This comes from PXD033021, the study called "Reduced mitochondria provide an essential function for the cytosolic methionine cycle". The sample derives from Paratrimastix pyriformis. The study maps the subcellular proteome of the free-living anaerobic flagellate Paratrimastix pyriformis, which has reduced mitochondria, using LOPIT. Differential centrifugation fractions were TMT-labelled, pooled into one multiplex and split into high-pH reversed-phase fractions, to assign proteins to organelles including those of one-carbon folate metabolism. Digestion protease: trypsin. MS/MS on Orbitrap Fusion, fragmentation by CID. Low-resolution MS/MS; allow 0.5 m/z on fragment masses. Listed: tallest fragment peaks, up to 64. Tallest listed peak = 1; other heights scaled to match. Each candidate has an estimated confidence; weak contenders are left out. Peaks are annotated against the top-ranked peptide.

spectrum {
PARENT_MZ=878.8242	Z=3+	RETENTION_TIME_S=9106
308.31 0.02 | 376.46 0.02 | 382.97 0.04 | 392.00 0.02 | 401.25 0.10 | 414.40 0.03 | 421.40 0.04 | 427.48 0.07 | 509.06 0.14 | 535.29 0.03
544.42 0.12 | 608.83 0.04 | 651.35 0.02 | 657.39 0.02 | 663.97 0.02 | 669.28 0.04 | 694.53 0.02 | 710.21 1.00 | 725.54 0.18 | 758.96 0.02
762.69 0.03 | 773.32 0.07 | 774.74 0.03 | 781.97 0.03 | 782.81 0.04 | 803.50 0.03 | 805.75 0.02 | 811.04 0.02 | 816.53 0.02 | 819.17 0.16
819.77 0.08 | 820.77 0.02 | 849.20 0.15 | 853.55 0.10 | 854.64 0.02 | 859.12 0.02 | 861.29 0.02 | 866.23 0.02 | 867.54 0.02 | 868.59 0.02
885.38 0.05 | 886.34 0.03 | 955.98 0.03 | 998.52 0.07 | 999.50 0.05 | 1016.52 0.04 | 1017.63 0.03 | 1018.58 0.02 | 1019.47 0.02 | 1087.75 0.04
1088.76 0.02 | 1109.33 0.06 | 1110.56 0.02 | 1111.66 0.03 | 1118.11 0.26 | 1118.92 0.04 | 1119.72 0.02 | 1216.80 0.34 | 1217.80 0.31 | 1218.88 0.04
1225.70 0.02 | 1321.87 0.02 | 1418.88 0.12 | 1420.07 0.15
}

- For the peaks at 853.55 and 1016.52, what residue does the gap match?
  Gap 162.97: tyrosine (Y), residue mass 163.06.

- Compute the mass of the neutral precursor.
  With 1.00728 as the proton mass, (m/z − 1.00728) × 3 = 2633.451 Da.

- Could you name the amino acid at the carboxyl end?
  Residue: arginine (R).

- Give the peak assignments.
  - y3, 401.25
- b2, 414.40
- b8++, 509.06
- b9++, 544.42
- b11++, 657.39
- b5, 669.28
- y12++, 710.21
- y6, 725.54
- b13++, 762.69
- y13++, 774.74
- b14++, 819.17
- b7, 853.55
- b7 13C, 854.64
- y7-H2O, 867.54
- y7, 885.38
- y7 13C, 886.34
- b8, 1016.52
- b8 13C, 1017.63
- b9, 1087.75
- b9 13C, 1088.76
- y9, 1111.66
- b19++, 1118.11
- b10, 1216.80
- b10 13C, 1217.80
- y11, 1321.87
- y12, 1418.88

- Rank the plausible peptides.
  1. [TMT6plex]-LAPGTIAYAEPPLLLC[Carbamidomethyl]PNLPER, probability 0.99

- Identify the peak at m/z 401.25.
  m/z 401.25 = y3; the last 3 residues (PER), charge 1+.

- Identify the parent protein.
  Ecotropic viral integration site 5 protein (PAPYR_11138, A0ABQ8U7C1), residues 612 to 633.

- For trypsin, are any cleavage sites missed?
  No missed sites.